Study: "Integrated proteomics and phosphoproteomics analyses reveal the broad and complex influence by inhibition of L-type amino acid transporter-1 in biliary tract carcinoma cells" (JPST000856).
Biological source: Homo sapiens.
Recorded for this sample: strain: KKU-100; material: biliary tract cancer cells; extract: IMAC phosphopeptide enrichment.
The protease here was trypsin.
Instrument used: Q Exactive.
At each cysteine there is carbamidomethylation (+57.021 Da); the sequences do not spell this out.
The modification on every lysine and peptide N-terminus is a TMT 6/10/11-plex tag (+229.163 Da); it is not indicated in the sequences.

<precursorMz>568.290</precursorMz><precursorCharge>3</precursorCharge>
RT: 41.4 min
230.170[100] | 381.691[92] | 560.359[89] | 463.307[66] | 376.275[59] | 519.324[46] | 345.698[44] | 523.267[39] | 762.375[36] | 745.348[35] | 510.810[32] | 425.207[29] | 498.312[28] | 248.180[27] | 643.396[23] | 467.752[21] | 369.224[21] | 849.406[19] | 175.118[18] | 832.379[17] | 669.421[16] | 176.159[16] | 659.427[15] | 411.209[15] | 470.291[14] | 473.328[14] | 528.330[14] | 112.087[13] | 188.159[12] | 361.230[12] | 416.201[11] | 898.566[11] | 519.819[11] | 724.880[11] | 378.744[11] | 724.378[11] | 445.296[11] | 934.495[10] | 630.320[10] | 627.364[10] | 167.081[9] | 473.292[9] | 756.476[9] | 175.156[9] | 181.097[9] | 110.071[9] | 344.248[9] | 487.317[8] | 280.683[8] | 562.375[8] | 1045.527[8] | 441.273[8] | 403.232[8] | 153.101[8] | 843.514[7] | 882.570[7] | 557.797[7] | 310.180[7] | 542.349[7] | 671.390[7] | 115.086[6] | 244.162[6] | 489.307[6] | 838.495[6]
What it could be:
1) RTCDSIT(ph)PSK: almost certain
Mods: phosphorylation on T7
Formula: C62[13C]8H122N17[15N]2O25PS
Monoisotopic mass: 1701.8527 Da
Matched intensity: 57%
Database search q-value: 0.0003
Taxon: Homo sapiens
Precursor neutral mass: 1701.848 Da
Stretches of unproven order: R1-T2, C3-D4, I6-T7
Peak labels:
* 112.087 = imm R-NH3
* 230.170 = cleaved tag
* 244.162 = b2 2+
* 280.683 = y3 2+
* 376.275 = y1
* 378.744 = y5-H3PO4 2+
* 381.691 = b4 2+
* 416.201 = b5-H2O 2+
* 425.207 = b5 2+
* 445.296 = y2-H2O
* 463.307 = y2
* 470.291 = b2-NH3
* 487.317 = b2
* 523.267 = b7-H3PO4 2+
* 542.349 = y3-H2O
* 560.359 = y3
* 630.320 = b3-NH3
* 643.396 = y4-H3PO4
* 745.348 = b4-NH3
* 756.476 = y5-H3PO4
* 762.375 = b4
* 832.379 = b5-NH3
* 843.514 = y6-H3PO4
* 849.406 = b5
* 1045.527 = b7-H3PO4